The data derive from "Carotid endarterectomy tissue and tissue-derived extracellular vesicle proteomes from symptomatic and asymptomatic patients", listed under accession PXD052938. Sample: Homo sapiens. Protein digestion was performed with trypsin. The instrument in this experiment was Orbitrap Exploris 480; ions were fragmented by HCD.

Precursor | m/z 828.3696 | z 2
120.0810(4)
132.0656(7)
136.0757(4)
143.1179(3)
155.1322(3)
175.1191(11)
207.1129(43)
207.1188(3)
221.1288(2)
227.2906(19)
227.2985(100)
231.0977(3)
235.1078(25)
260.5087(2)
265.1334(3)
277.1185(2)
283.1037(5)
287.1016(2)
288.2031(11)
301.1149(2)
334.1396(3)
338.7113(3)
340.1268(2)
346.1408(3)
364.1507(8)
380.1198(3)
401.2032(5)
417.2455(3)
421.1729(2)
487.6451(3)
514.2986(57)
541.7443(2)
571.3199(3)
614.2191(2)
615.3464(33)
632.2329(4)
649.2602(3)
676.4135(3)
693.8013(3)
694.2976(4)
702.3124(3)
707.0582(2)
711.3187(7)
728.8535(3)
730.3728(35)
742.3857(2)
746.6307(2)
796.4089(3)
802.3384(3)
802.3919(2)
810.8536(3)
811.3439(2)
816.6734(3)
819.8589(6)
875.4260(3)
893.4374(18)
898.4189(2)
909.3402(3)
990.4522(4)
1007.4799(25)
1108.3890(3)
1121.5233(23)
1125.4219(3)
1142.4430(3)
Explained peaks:
175.1191,y1 +R
288.2031,y2 +L
417.2455,y3 +E
514.2986,y4 +P
615.3464,y5 +T
730.3728,y6 +D
893.4374,y7 +Y
1007.4799,y8 +N
1121.5233,y9 +N
711.3187,y12²⁺ +EGN
235.1078,b2 +SF
364.1507,b3 +E
421.1729,b4 +G
649.2602,b6 +NN
1142.4430,b10
875.4260,y7-H2O
990.4522,y8-NH3
702.3124,y12-H2O²⁺
346.1408,b3-H2O
632.2329,b6-NH3
909.3402,b8-NH3
1125.4219,b10-NH3
207.1129,a2
819.8589,precursor-NH3²⁺
277.1185,int FE
283.1037,int EGN-H2O
301.1149,int EGN
334.1396,int FEG
120.0810,imm. F
136.0757,imm. Y
Suggested sequence: SFEGNNNYDTPELR
Chance of being right: 99%
Mods: none; Formula: C70H102N20O27; Theoretical neutral mass: 1654.7223 Da; Intensity explained: 63%; Bonds covered: 12 of 13; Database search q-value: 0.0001; Source protein: Neuropilin-1 (NRP1, O14786); Taxon: Homo sapiens; Precursor neutral mass: 1654.725 Da; Stretches of unproven order: S1-F2